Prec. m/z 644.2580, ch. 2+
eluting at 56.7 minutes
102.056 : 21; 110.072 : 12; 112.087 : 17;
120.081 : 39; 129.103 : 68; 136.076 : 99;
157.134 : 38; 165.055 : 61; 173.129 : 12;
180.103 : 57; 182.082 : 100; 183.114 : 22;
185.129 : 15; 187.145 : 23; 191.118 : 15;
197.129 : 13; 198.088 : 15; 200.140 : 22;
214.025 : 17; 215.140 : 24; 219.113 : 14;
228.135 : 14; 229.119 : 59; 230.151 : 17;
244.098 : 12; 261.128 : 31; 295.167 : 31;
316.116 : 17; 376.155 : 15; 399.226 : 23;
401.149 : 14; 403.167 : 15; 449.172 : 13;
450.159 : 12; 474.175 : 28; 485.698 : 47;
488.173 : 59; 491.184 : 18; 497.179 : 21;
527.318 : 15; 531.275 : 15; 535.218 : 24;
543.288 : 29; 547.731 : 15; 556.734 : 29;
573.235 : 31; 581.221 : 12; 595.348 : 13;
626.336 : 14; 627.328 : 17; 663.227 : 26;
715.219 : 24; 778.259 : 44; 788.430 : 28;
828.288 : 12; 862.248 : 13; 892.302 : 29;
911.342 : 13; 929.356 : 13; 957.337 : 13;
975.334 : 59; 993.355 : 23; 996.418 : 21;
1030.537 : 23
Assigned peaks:
- 136.076: immonium Y
- 182.082: y1
- 197.129: b2-CH4SO
- 261.128: b2
- 295.167: y2
- 376.155: b3
- 491.184: b4
- 663.227: b6
- 778.259: b7
- 892.302: b8
- 929.356: b9-CH4SO
- 975.334: b9-H2O
- 993.355: b9
Likeliest peptide: LM(ox)DDGDDNTLY (prob. 99%)
Modified residues: oxidation on M2
Formula: C52H78N12O24S
Calculated monoisotopic mass: 1286.4973 Da
Error: +3.2 ppm
Intensity explained: 29%
Cleavages seen: 8 of 10
Species: Homo sapiens
Residues whose order the peaks leave open: L1-M2, G5-D6

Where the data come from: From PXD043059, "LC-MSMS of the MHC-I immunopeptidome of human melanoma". The sample comes from Homo sapiens. Recorded for this sample: extract: MHC class I immunoprecipitated peptides. Prep note: protease digestion skipped. The instrument was orbitrap.